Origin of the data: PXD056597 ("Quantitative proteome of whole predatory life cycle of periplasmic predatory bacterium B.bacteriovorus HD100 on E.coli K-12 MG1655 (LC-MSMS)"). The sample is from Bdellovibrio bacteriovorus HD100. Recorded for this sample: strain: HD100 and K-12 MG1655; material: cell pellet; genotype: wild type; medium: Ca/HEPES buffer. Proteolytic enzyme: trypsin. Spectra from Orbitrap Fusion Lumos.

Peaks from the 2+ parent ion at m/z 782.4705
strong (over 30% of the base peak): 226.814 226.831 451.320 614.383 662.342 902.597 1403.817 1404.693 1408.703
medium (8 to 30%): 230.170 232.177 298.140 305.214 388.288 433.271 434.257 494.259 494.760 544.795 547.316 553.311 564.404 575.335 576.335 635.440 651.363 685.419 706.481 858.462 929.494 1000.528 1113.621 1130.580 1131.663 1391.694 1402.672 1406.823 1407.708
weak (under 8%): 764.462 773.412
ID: (tmtpro)-QNDPVAALK(tmtpro) (prob. 0.99)
Modifications: a TMTpro tag on the N-terminus and a TMTpro tag on K9; Calculated mass: 1562.9277 Da; Precursor error: -0.8 ppm; Explained intensity: 42%; Cleavages seen: 7 of 8; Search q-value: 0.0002; Source protein: Putative soluble lytic transglycosylase (mltE, Q6MNV6); Protein positions: 251-259; Protein's organism: Bdellovibrio bacteriovorus; Residues the ladder does not order: P4-V5
Assigned peaks:
305.214  intact tag
433.271  b1
451.320  y1
547.316  b2
564.404  y2
635.440  y3
662.342  b3
706.481  y4
858.462  b5
902.597  y6
929.494  b6
1000.528  b7
1113.621  b8
1131.663  y8